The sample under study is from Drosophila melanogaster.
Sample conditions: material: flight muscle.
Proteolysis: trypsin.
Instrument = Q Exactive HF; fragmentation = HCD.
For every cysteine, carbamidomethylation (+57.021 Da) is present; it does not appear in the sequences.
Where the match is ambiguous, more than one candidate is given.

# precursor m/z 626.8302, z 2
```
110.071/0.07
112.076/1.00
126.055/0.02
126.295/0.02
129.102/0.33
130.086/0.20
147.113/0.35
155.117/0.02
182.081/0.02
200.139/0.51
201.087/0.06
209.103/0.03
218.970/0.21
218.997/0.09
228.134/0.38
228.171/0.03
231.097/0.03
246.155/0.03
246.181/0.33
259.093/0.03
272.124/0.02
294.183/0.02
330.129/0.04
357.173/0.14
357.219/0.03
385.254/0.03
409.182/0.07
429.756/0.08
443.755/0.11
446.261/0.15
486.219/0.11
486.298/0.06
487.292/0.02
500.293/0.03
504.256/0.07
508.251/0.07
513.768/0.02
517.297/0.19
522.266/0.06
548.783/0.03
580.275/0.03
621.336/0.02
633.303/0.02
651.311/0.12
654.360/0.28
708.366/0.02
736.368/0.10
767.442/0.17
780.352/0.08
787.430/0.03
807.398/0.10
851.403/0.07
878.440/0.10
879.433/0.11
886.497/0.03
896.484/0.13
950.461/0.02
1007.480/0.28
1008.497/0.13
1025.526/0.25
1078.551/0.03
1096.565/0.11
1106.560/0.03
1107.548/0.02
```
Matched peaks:
| m/z | ion |
|---|---|
| 147.11 | y1 |
| 246.18 | y2 |
| 446.26 | y4 |
| 517.30 | y5 |
| 654.36 | y6 |
| 767.44 | y7 |
| 896.48 | y8 |
| 1025.53 | y9 |
| 1096.57 | y10 |
| 548.78 | y10^2+ |
| 228.13 | b2 |
| 357.17 | b3 |
| 486.22 | b4 |
| 736.37 | b6 |
| 807.40 | b7 |
| 878.44 | b8 |
| 1007.48 | b9 |
| 130.09 | y1-NH3 |
| 228.17 | y2-H2O |
| 1008.50 | y9-NH3 |
| 1078.55 | y10-H2O |
| 129.10 | a1 |
| 200.14 | a2 |
| 708.37 | a6 |
| 201.09 | internal AE |
| 209.10 | internal HA |
| 231.10 | internal EE-CO |
| 259.09 | internal EE |
| 272.12 | internal AAE |
| 330.13 | internal AEE |
| 409.18 | internal HAAE |
| 110.07 | imm. H |
Plausible peptides:
- K(fo)AEELHAAEVK - 90%
Chemical formula: C54H89N15O19; Monoisotopic mass: 1251.6459 Da; Intensity explained: 65%; Measured neutral mass: 1251.646 Da; Residues whose order the peaks leave open: none